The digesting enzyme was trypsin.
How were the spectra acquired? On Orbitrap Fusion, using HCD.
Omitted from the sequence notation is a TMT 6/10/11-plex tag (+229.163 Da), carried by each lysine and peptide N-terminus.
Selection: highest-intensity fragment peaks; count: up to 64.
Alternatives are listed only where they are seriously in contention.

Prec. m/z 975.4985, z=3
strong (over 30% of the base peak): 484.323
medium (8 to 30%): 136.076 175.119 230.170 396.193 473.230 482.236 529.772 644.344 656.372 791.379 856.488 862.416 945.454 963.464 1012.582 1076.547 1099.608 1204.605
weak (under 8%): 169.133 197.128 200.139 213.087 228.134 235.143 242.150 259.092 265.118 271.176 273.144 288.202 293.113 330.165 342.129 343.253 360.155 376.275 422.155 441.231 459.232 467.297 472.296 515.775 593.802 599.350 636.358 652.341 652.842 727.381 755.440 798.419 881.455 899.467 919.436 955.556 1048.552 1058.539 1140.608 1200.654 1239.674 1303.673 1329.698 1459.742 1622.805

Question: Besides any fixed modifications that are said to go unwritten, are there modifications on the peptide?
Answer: Yes, this peptide has oxidation on M5.

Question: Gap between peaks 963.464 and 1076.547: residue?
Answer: Observed difference: 113.083. Matching residue: leucine or isoleucine (L/I). Residue mass: 113.084.

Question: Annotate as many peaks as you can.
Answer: y1 (175.119); y2 (288.202); y4 (484.323); y5 (599.350); y6 (656.372); y7 (755.440); y8 (856.488); y9 (955.556); y10 (1012.582); y11 (1099.608); y12 (1200.654); y13 (1329.698); b1 (343.253); b2 (472.296); b4 (644.344); b5 (791.379); b6 (862.416); b7 (963.464); b8 (1076.547); b9 (1204.605); b10 (1303.673); y2-17 (271.176); y4-17 (467.297); b5-64 (727.381); b6-64 (798.419); b7-64 (899.467); b7-18 (945.454); b8-18 (1058.539); b9-64 (1140.608); b10-64 (1239.674); a8 (1048.552); int. PV-28 (169.133); int. PV (197.128); int. QV-28 (200.139); int. DP (213.087); int. QV (228.134); int. IQ (242.150); int. EE (259.092); int. YE-28 (265.118); int. YE (293.113); int. YEE (422.155); immonium Y (136.076); whole tag (230.170)

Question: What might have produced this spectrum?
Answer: LEGDM[Oxidation]ATIQVYEETSGVTVGDPVLR
Match confidence: 99%

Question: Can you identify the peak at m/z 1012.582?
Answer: m/z 1012.582 is y10: the last 10 residues (GVTVGDPVLR), charge 1+.

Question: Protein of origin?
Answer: V-type proton ATPase catalytic subunit A isoform 1 (Vha68-1, P48602), residues 55 to 79 (not unique: other genes encoding it, 1).

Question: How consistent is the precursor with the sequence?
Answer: A theoretical m/z of 975.4969 puts the error at +1.7 ppm.

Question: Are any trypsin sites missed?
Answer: Count: 0.